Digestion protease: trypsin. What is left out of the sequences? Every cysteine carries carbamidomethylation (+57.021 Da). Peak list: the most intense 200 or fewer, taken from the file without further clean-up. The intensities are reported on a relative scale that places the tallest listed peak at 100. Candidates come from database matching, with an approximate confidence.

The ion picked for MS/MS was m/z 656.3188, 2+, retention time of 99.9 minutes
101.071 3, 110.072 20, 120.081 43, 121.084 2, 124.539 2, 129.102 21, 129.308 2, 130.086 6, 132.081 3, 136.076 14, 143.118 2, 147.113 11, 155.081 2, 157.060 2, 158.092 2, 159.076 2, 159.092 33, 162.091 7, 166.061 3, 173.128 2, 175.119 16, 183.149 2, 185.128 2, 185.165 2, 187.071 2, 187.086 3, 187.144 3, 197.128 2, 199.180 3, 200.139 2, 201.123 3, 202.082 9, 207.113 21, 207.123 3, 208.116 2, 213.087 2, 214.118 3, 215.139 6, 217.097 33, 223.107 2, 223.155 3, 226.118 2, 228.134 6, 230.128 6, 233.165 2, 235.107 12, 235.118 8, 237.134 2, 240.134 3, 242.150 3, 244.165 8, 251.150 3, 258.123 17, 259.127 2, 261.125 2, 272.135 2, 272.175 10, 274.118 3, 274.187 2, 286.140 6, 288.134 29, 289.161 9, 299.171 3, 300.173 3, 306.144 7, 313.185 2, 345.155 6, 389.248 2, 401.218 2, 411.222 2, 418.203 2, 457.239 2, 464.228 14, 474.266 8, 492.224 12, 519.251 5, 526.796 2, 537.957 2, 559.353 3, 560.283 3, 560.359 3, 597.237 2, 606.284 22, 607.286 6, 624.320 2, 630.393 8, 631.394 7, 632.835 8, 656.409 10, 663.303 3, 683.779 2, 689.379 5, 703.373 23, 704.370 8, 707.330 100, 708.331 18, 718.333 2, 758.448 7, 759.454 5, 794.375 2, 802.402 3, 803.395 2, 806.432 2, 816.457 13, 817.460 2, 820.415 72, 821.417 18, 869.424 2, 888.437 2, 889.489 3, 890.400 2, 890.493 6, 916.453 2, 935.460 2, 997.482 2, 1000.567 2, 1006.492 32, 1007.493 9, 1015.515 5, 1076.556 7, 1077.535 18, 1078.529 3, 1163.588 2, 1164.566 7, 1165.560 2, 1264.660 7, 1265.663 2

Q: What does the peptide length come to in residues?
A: Number of residues: 11.

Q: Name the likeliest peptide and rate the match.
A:
* FSAWITSTENR, 99%

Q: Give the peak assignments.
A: 175.119 y1, 289.161 y2, 418.203 y3, 519.251 y4, 606.284 y5, 707.330 y6, 820.415 y7, 1006.492 y8, 1077.535 y9, 1164.566 y10, 235.107 b2, 306.144 b3, 492.224 b4, 158.092 y1-NH3, 272.135 y2-NH3, 802.402 y7-H2O, 803.395 y7-NH3, 217.097 b2-H2O, 288.134 b3-H2O, 207.113 a2, 464.228 a4, 159.076 int(SA), 187.144 int(IT-CO), 197.128 int(IT-H2O), 215.139 int(IT), 230.128 int(AW-CO), 258.123 int(AW), 272.175 int(WI-CO), 300.173 int(WI), 345.155 int(SAW), 401.218 int(WIT), 120.081 immonium F, 159.092 immonium W, 121.084 immonium F isotope, 208.116 a2 isotope, 259.127 int(AW) isotope, 607.286 y5 isotope, 708.331 y6 isotope, 821.417 y7 isotope, 1007.493 y8 isotope, 1078.529 y9 isotope, 1165.560 y10 isotope

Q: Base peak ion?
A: For m/z 707.330, the assignment is y6: the last 6 residues (TSTENR), charge 1+.

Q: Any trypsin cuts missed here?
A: No site was missed.

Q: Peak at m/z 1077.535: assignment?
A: The annotation at m/z 1077.535 is y9, which stands for the last 9 residues (AWITSTENR), charge 1+.

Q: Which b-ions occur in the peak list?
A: b2, b3 and b4.